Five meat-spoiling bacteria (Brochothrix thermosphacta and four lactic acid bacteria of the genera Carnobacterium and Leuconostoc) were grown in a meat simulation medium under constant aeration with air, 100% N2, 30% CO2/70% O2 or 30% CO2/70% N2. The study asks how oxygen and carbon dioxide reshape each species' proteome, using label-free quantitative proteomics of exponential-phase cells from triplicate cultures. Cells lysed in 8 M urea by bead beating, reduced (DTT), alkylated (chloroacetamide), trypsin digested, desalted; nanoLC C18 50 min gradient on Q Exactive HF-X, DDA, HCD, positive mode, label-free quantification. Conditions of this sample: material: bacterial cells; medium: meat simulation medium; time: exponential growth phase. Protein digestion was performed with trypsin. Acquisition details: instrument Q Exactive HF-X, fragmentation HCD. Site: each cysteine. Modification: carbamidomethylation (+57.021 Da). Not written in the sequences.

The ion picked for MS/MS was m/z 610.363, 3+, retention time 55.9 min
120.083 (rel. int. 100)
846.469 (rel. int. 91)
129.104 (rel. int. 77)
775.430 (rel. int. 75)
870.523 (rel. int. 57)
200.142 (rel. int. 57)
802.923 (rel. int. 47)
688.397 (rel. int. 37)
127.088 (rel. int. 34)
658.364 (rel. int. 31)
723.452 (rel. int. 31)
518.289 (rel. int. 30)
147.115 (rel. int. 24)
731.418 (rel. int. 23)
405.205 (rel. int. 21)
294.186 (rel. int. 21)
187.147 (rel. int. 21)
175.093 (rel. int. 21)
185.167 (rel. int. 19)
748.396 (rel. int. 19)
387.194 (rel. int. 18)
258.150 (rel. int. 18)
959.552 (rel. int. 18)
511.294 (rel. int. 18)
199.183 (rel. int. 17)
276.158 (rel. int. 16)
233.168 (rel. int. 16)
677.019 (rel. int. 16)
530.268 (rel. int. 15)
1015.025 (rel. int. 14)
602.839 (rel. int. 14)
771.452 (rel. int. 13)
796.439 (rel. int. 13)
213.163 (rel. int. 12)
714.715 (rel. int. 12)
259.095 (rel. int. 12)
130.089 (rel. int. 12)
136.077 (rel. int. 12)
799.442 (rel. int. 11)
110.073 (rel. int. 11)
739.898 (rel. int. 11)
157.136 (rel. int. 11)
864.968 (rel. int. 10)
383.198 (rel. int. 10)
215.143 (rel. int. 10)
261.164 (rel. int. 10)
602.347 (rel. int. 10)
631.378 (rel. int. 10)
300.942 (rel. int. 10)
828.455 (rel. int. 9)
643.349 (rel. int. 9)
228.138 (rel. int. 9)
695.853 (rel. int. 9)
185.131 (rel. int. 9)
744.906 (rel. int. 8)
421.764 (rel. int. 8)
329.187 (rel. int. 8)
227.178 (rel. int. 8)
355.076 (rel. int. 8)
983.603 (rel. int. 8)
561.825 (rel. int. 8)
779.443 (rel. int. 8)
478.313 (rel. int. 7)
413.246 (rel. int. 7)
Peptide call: VLKPN[+0.9840]GLFIASGIIEEK (confidence 0.95)
PTMs: deamidation on N5; Chemical formula: C85H141N19O25; Calculated mass: 1828.0346 Da; Matched intensity: 62%; Species: Brochothrix thermosphacta; Observed mass: 1828.067 Da
Labelled peaks: imm. F 120.083, y1-H2O 129.104, y1-NH3 130.089, y1 147.115, internal-IA-CO 157.136, internal-IA 185.131, a2 185.167, internal-II-CO 199.183, b2 213.163, internal-II 227.178, internal-LF-CO 233.168, y2-H2O 258.150, internal-EE 259.095, internal-LF 261.164, y2 276.158, internal-IASG 329.187, internal-PN[+0.9840]GL 383.198, y3-H2O 387.194, y3 405.205, internal-GIIE 413.246, y4 518.289, internal-PN[+0.9840]GLF 530.268, y5 631.378, internal-PN[+0.9840]GLFI 643.349, y6 688.397, b7 723.452, y14²⁺ 744.906, y7 775.430, y8-H2O 828.455, y8 846.469, b8 870.523, y9 959.552, b9 983.603